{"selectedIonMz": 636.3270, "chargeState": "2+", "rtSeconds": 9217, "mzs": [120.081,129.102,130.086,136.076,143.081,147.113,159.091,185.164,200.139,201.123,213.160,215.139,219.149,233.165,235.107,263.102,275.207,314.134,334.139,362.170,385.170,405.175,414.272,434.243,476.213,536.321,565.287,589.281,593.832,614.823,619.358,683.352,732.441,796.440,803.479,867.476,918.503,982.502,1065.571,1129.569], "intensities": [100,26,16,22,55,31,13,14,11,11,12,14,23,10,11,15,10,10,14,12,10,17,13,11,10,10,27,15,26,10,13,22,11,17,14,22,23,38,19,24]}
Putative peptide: (carb)-VFDAIM(ox)NFKK
Probability correct: 0.90
Monoisotopic mass: 1270.6380 Da
Explained intensity: 71%
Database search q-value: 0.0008
Source protein: Elongation factor 2 (EEF2, P13639)
Location: 300-309
Measured neutral mass: 1270.639 Da
Order taken from the database: N7-F8
Interpreted peaks:
mz,ion
120.081,imm F
143.081,b1
982.502,y8
147.113,y1
565.287,y9++
129.102,y1-H2O
1129.569,y9
918.503,y8-CH4SO
867.476,y7
683.352,y5
1065.571,y9-CH4SO
405.175,b3
796.440,y6
130.086,y1-NH3
263.102,internal FD
334.139,internal FDA
803.479,y7-CH4SO
619.358,y5-CH4SO
732.441,y6-CH4SO
235.107,internal FD-CO
434.243,y7++
476.213,b4
536.321,y4
275.207,y2

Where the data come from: Sample from Homo sapiens. Sample conditions: strain: SUM159; material: cancer cells; resistance: MZ1-resistant; extract: total proteome. The proteins were cleaved with trypsin. Fragmentation was carried out by HCD.